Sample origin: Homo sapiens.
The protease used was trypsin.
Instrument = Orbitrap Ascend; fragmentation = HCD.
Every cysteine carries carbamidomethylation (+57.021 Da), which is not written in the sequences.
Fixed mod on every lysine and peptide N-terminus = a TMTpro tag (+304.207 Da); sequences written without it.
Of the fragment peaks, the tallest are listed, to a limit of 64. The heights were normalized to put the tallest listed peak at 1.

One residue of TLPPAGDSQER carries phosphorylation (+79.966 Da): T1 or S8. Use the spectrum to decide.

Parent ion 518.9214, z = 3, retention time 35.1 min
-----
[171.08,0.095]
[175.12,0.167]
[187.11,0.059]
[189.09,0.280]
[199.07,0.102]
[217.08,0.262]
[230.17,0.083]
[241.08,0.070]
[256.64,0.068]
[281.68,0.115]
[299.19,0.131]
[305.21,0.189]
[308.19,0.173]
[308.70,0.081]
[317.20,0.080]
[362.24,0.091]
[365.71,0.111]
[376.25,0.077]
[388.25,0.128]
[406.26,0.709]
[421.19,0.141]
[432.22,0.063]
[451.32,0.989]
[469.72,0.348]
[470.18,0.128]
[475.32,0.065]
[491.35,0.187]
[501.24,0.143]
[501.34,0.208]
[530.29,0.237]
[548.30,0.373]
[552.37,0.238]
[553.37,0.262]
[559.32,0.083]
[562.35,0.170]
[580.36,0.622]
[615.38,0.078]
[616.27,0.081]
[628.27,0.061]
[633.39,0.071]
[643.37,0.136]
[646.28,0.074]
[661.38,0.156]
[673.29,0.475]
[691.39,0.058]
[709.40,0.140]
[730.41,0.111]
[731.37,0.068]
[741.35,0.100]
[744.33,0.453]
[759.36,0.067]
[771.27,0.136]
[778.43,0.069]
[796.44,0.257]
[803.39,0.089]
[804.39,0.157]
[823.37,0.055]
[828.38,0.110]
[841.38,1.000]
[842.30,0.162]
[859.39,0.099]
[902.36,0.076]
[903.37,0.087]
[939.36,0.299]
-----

The site is S8, and the peptide is written TLPPAGDS[Phospho]QER. ion(s): b_1 at 406.26, y_7 at 842.30 and y_8 at 939.36 | fits: S8 | does not fit: T1.

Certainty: very strong
Fragment assignments: 175.12 (y_1) | 305.21 (whole tag) | 406.26 (b_1) | 421.19 (y_8-H3PO4++) | 432.22 (y_3) | 469.72 (y_9-H3PO4++) | 470.18 (y_8++) | 491.35 (a_2) | 501.24 (y_4-H3PO4) | 501.34 (b_2-H2O) | 616.27 (y_5-H3PO4) | 673.29 (y_6-H3PO4) | 744.33 (y_7-H3PO4) | 771.27 (y_6) | 841.38 (y_8-H3PO4) | 842.30 (y_7) | 939.36 (y_8)